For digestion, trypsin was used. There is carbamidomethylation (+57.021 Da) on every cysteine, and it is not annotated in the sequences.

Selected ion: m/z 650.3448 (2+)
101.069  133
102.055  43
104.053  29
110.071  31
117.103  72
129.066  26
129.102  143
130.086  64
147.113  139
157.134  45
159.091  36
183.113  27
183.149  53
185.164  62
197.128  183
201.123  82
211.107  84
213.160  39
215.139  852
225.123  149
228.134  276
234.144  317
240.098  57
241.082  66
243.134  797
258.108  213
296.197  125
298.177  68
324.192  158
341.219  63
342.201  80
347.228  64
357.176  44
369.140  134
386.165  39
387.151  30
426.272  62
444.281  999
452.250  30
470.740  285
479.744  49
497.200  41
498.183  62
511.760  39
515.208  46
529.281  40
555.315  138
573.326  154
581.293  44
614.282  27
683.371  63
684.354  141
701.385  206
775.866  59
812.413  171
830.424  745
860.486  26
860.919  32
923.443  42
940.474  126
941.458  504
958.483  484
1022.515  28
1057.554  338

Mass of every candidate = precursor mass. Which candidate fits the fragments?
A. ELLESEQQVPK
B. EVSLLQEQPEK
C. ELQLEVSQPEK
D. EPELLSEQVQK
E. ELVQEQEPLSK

It is E, ELVQEQEPLSK. b and y ion matches: 4 for A, 1 for B, 4 for C, 1 for D and 13 for E.

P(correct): 99%
Marked peaks:
m/z 147.113: y1
m/z 234.144: y2
m/z 347.228: y3
m/z 444.281: y4
m/z 573.326: y5
m/z 701.385: y6
m/z 830.424: y7
m/z 958.483: y8
m/z 479.744: y8 2+
m/z 1057.554: y9
m/z 529.281: y9 2+
m/z 243.134: b2
m/z 342.201: b3
m/z 129.102: y1-H2O
m/z 130.086: y1-NH3
m/z 426.272: y4-H2O
m/z 555.315: y5-H2O
m/z 683.371: y6-H2O
m/z 684.354: y6-NH3
m/z 812.413: y7-H2O
m/z 940.474: y8-H2O
m/z 941.458: y8-NH3
m/z 470.740: y8-H2O 2+
m/z 225.123: b2-H2O
m/z 324.192: b3-H2O
m/z 452.250: b4-H2O
m/z 581.293: b5-H2O
m/z 102.055: a1
m/z 215.139: a2
m/z 183.113: internal LS-H2O
m/z 185.164: internal LV-CO
m/z 201.123: internal LS
m/z 213.160: internal LV
m/z 228.134: internal VQ
m/z 240.098: internal QE-H2O
m/z 258.108: internal QE
m/z 298.177: internal PLS
m/z 341.219: internal LVQ
m/z 357.176: internal VQE
m/z 369.140: internal EQE-H2O
m/z 386.165: internal QEQ
m/z 387.151: internal EQE
m/z 515.208: internal QEQE
m/z 101.069: imm(Q)